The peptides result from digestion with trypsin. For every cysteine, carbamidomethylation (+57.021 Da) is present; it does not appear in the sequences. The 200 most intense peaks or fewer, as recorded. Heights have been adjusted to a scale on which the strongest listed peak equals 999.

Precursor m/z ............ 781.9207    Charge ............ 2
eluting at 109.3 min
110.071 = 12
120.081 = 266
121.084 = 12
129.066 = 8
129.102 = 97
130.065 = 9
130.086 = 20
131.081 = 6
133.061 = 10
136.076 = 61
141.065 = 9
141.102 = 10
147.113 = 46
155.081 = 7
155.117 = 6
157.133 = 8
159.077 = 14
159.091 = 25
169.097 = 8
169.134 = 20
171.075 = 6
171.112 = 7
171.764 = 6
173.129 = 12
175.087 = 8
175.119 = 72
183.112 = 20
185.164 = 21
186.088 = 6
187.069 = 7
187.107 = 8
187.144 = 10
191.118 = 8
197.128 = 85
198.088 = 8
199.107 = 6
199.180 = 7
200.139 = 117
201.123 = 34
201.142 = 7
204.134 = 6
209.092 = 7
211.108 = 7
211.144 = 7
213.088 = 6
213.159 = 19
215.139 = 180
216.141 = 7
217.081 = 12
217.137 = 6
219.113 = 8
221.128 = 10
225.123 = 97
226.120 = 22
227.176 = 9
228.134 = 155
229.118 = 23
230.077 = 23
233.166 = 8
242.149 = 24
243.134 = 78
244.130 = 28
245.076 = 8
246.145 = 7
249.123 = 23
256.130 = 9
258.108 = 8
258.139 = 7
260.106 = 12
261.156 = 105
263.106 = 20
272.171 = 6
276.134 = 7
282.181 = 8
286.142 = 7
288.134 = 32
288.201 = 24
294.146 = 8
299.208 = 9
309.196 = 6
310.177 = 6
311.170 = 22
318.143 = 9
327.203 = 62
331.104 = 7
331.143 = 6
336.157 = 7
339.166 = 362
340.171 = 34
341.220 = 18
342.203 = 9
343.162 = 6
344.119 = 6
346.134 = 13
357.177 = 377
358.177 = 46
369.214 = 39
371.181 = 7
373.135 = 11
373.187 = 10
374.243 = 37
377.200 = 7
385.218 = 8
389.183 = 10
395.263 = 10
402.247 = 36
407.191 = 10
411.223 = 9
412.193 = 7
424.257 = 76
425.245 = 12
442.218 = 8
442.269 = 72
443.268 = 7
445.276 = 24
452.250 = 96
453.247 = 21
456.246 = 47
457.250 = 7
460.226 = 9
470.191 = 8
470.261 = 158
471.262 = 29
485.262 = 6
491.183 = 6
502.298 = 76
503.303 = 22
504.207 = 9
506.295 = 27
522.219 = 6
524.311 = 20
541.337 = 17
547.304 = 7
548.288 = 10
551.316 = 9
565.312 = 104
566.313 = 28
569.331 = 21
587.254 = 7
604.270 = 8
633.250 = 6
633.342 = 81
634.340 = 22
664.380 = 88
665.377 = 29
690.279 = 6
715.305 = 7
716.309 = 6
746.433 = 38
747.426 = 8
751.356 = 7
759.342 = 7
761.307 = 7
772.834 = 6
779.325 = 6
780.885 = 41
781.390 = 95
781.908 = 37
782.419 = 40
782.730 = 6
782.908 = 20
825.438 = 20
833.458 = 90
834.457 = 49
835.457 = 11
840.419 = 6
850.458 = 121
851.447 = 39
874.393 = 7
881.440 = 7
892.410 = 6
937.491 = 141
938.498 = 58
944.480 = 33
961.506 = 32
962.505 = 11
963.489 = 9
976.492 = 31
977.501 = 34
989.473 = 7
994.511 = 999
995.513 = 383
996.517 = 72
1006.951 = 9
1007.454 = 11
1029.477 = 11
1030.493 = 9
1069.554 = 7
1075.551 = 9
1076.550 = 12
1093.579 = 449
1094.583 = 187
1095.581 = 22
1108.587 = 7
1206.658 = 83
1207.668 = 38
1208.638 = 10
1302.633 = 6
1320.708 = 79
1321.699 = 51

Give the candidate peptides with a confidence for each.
{"EINLVGSWVYNLR": 0.99}

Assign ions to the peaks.
175.119 (y1) | 288.201 (y2) | 402.247 (y3) | 565.312 (y4) | 664.380 (y5) | 850.458 (y6) | 937.491 (y7) | 994.511 (y8) | 1093.579 (y9) | 1206.658 (y10) | 1320.708 (y11) | 243.134 (b2) | 357.177 (b3) | 470.261 (b4) | 569.331 (b5) | 385.218 (y3-NH3) | 548.288 (y4-NH3) | 976.492 (y8-H2O) | 1076.550 (y9-NH3) | 225.123 (b2-H2O) | 339.166 (b3-H2O) | 452.250 (b4-H2O) | 551.316 (b5-H2O) | 215.139 (a2) | 442.269 (a4) | 541.337 (a5) | 185.164 (int(LV-CO)) | 200.139 (int(IN-CO)) | 213.159 (int(LV)) | 226.120 (int(VGS-H2O)) | 228.134 (int(IN)) | 244.130 (int(VGS)) | 327.203 (int(NLV)) | 341.220 (int(INL)) | 373.187 (int(SWV)) | 136.076 (Y immonium) | 159.091 (W immonium) | 201.142 (int(IN-CO) iso1) | 216.141 (a2 iso1) | 340.171 (b3-H2O iso1) | 358.177 (b3 iso1) | 471.262 (b4 iso1) | 566.313 (y4 iso1) | 665.377 (y5 iso1) | 938.498 (y7 iso1) | 977.501 (y8-H2O iso1) | 995.513 (y8 iso1) | 996.517 (y8 iso2) | 1094.583 (y9 iso1) | 1095.581 (y9 iso2) | 1207.668 (y10 iso1)

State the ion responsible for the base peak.
The identity of the m/z 994.511 peak is y8: the last 8 residues (GSWVYNLR), charge 1+.

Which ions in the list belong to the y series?
y1, y2, y3, y4, y5, y6, y7, y8, y9, y10 and y11.